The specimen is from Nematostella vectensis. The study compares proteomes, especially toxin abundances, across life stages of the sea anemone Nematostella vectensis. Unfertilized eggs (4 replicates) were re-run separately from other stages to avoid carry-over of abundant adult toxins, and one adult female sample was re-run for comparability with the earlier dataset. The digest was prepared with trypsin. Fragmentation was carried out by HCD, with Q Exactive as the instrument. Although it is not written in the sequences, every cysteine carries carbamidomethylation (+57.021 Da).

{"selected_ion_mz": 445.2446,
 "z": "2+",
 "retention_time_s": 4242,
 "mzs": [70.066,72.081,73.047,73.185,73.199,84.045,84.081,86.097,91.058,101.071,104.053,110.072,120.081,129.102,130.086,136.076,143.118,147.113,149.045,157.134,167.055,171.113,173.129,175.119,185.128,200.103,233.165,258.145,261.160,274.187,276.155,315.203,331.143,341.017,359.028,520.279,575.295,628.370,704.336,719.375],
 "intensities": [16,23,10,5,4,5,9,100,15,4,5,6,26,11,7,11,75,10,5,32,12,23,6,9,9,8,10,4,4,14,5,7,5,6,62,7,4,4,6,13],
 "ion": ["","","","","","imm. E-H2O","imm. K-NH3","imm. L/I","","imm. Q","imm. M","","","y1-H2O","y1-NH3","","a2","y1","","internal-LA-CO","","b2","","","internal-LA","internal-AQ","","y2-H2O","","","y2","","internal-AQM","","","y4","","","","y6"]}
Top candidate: GLAQMLEK [confident]
Error: +0.9 ppm
Matched intensity: 56%
Bond coverage: 4 of 7
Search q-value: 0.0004